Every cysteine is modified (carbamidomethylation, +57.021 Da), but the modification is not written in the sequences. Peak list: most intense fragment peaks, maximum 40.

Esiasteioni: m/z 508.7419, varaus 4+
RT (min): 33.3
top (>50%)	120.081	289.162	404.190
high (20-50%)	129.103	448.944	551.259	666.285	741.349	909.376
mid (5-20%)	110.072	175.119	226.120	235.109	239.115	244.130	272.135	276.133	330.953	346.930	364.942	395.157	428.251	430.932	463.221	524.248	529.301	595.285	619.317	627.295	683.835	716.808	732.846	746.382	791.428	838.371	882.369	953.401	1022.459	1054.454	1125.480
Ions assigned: y1 +R (175.119); y2 +N (289.162); y3 +D (404.190); y4 +F (551.259); y4^2+ (276.133); y5 +D (666.285); y8 +GGE (909.376); y9 +L (1022.459); y13^2+ (716.808); y16^2+ +ATA (838.371); b4 (428.251); b5 +T (529.301); b13^2+ (619.317); b14^2+ +E (683.835); b15^2+ +D (741.349); y2-NH3 (272.135); internal-ATA-H2O (226.120); internal-TH (239.115); internal-ATA (244.130); imm. H (110.072); imm. F (120.081)
Peptide matches:
1. EVKATAGDTHLGGEDFDNR, 0.99
Modifications: none; Molecular formula: C84H130N26O33; Monoisotopic mass: 2030.9294 Da; Intensity explained: 68%; Bonds covered: 12 of 18; Measured neutral mass: 2030.938 Da; Stretches of unproven order: E1-K3, G7-H10

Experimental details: The biological source of the sample is Homo sapiens. Dissociation method: HCD.